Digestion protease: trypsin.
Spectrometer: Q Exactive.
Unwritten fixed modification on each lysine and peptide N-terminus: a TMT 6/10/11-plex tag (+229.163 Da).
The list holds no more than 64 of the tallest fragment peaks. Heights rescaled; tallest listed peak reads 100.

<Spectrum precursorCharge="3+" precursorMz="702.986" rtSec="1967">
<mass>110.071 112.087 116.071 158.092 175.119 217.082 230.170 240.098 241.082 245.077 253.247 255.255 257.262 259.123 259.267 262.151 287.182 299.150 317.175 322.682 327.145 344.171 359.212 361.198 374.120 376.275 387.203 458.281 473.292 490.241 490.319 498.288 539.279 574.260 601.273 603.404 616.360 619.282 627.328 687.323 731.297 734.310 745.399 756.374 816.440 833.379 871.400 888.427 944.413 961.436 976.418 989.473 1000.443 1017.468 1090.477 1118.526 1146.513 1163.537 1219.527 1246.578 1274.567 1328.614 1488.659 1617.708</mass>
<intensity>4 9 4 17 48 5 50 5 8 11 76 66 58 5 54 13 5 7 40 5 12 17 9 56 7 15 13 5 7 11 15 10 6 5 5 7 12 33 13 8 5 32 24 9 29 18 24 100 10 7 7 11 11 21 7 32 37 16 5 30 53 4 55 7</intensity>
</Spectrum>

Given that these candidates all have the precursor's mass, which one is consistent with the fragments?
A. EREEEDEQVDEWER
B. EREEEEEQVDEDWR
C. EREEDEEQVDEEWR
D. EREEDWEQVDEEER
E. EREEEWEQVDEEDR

The answer is C, EREEDEEQVDEEWR.

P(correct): 99%
Assigned peaks:
888.427: b5
361.198: y2
1488.659: b10
1274.567: b8
230.170: whole tag
175.119: y1
1146.513: b7
619.282: y4
734.310: y5
1246.578: a8
871.400: b5-NH3
1017.468: b6
833.379: y6
158.092: y1-NH3
344.171: y2-NH3
627.328: b3-NH3
387.203: b4^2+
616.360: a3
989.473: a6
245.077: ED internal
1000.443: b6-NH3
490.241: y3
944.413: y7-NH3
498.288: b2-NH3
359.212: b1
756.374: b4-NH3
112.087: imm R-NH3
687.323: b9^2+
961.436: y7
374.120: EED internal
1617.708: b11
1090.477: y8
601.273: y4-H2O
217.082: ED-CO internal
1219.527: y9
322.682: b3^2+